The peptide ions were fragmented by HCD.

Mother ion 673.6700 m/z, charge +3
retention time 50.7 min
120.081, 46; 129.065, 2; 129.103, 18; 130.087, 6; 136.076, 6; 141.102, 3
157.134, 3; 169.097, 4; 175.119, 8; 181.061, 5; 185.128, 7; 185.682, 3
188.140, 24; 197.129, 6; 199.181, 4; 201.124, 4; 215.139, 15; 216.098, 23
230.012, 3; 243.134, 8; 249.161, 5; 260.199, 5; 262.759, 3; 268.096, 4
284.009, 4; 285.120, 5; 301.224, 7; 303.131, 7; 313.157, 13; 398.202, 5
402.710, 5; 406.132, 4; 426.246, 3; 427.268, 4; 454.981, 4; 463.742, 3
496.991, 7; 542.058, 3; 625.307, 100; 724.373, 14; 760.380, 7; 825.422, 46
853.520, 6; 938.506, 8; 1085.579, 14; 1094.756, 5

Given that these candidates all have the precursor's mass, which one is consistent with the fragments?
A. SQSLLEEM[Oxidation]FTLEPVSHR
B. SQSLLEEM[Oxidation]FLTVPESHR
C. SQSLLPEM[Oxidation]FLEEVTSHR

Select B (SQSLLEEM[Oxidation]FLTVPESHR). Matched fragment ions of the b and y series: 6 for A, 9 for B and 3 for C.

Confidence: 0.99
Fragment ions:
F immonium: 120.08
y1: 175.12
int. VP: 197.13
int. SL: 201.12
int. LT: 215.14
b2: 216.10
int. LE: 243.13
b3-H2O: 285.12
b3: 303.13
y5++: 313.16
b4-H2O: 398.20
y5: 625.31
y6: 724.37
y7: 825.42
y8: 938.51
y9: 1085.58